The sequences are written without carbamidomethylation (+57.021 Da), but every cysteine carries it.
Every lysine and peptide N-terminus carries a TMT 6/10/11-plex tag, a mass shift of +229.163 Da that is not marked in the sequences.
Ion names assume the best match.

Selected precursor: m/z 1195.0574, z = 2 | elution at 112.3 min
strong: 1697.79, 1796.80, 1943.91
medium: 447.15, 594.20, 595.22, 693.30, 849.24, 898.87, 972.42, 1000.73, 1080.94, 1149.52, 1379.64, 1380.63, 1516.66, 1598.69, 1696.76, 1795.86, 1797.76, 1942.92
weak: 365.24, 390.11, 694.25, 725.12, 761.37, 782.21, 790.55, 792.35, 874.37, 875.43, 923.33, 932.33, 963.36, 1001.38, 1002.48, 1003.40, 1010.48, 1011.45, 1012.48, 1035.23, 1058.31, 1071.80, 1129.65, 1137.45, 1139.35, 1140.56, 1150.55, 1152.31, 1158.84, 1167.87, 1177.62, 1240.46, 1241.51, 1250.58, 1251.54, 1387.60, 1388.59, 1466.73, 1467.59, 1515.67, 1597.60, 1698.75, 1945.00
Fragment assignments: {"390.11": "y3 +CPN", "447.15": "y4 +G", "594.20": "y5 +F", "693.30": "y6 +V", "792.35": "y7 +V", "923.33": "y8 +M", "1010.48": "y9 +S", "1139.35": "y10 +E", "1240.46": "y11 +T", "1387.60": "y12 +F", "1515.67": "y14 +GA", "761.37": "b4", "874.37": "b5 +L", "1002.48": "b7 +GA", "1149.52": "b8 +F", "1250.58": "b9 +T", "1379.64": "b10 +E", "1466.73": "b11 +S", "1597.60": "b12 +M", "1696.76": "b13 +V", "1795.86": "b14 +V", "1942.92": "b15 +F", "595.22": "y5 M+1", "694.25": "y6 M+1", "875.43": "b5 M+1", "1003.40": "b7 M+1", "1150.55": "b8 M+1", "1241.51": "y11 M+1", "1467.59": "b11 M+1"}
Likeliest peptide: QCQDLGAFTESMVVFGCPN
Conf.: 99%
Competing matches: none close
Explained intensity: 39%
From protein: Complement C3 (C3, P01024)
Taxon: Homo sapiens
Precursor neutral mass: 2388.100 Da

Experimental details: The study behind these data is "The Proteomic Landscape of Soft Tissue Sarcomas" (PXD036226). Taxonomy: Homo sapiens. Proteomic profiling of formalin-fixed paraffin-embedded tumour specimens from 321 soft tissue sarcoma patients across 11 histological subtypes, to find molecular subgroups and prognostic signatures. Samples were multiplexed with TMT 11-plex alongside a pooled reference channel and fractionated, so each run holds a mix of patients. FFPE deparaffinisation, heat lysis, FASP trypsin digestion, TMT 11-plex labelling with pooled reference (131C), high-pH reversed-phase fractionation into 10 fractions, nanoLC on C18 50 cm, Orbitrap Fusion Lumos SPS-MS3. Recorded for this sample: material: formalin-fixed paraffin-embedded tumour tissue; clinical group: soft tissue sarcoma; mixed: 10 sarcoma patient samples plus pooled reference; fraction: high-pH fraction 05. Digest: trypsin. Mass spectrometer: Orbitrap Fusion Lumos. Fragmentation method: CID. Low-resolution MS/MS; allow 0.5 m/z on fragment masses.